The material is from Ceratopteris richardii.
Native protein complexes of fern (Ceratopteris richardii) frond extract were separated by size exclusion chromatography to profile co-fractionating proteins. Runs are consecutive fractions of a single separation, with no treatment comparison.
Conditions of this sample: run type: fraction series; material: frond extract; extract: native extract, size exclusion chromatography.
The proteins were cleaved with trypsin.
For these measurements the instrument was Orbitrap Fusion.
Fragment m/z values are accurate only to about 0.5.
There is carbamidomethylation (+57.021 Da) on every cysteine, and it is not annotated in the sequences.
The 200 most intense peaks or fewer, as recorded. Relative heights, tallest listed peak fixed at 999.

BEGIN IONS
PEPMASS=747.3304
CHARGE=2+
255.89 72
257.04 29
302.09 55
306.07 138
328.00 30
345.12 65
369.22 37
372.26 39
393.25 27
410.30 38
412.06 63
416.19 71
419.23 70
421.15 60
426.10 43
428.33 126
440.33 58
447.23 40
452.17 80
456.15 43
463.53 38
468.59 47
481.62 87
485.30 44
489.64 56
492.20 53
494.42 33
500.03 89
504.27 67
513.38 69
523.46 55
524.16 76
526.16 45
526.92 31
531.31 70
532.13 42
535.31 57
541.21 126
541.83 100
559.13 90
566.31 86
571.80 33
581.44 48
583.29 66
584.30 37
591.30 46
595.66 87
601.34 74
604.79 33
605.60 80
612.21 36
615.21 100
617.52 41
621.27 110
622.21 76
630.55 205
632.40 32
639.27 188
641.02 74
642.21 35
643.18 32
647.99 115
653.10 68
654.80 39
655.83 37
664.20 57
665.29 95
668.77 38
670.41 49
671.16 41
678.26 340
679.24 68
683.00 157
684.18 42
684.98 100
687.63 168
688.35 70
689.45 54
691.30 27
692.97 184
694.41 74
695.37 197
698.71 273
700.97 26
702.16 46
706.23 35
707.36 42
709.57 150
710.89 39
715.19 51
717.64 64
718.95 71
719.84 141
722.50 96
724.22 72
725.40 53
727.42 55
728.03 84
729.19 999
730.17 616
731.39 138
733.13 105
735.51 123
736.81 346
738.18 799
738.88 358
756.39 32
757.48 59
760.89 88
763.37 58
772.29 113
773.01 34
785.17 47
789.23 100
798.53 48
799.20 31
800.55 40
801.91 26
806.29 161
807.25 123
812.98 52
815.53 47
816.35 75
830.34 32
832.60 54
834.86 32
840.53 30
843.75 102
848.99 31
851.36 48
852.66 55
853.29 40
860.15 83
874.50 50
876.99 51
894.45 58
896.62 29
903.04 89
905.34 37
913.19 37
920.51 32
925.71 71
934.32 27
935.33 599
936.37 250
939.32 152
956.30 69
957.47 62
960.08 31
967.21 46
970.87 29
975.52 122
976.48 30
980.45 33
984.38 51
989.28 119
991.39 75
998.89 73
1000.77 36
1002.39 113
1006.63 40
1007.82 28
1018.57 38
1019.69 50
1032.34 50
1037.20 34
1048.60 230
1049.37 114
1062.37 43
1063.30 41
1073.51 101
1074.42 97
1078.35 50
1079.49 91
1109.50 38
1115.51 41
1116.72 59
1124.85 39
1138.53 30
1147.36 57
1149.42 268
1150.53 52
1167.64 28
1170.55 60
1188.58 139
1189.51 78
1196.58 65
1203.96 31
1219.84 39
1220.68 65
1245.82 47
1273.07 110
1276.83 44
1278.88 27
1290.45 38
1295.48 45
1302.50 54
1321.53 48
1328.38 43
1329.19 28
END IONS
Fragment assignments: 738.18 parent-H2O++ | 935.33 y8 | 678.26 y6 | 1149.42 y10 | 936.37 y8 isotope | 639.27 y12++ | 806.29 y7 | 1188.58 b12 | 306.07 y2 | 541.21 b6-H2O | 1002.39 b10 | 621.27 y5 | 1073.51 b11 | 789.23 y7-NH3 | 559.13 b6 | 1189.51 b12 isotope | 816.35 b8 | 688.35 b7 | 679.24 y6 isotope | 345.12 b4 | 421.15 y3 | 1302.50 b13-NH3 | 492.20 y4 | 1150.53 y10 isotope | 984.38 b10-H2O
Top hit: SEGATIEQGEADMR, probability 99%
Modified residues: none
Formula: C58H96N18O26S
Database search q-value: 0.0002
Protein: C-terminal processing peptidase (KP509_28G040700, A0A8T2RBF8)
Residues: 275-288
Taxon: Ceratopteris richardii
Precursor neutral mass: 1492.646 Da
Residues whose order the peaks leave open: S1-E2, G3-A4, T5-I6, M13-R14